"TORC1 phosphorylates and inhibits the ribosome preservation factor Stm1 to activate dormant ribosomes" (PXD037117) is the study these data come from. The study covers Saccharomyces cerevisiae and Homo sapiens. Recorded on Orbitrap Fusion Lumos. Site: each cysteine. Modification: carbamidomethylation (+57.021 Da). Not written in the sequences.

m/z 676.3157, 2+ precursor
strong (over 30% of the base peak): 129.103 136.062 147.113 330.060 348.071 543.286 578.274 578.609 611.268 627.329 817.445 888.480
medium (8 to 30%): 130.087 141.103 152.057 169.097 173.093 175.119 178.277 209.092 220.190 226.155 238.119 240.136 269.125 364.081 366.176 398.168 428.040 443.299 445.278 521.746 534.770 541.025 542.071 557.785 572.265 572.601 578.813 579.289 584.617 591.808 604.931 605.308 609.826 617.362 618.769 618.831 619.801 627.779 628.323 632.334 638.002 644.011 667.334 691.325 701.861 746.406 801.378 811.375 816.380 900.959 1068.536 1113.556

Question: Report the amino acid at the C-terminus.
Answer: Residue: lysine (K).

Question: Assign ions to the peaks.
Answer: 129.103: y1-H2O; 130.087: y1-NH3; 141.103: a2; 147.113: y1; 169.097: b2; 238.119: b3-H3PO4; 366.176: b4-H3PO4; 443.299: y4; 543.286: y11-H3PO4 2+; 591.808: y12-H3PO4 2+; 617.362: y6; 627.329: precursor-H3PO4 2+; 746.406: y7; 817.445: y8; 888.480: y9

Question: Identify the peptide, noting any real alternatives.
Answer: APS[+79.9663]QAAESSPAKK
Reliability: very strong, 99%
Other contenders: nothing close

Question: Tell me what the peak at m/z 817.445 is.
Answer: m/z 817.445 is due to y8, that is, the last 8 residues (AESSPAKK), charge 1+.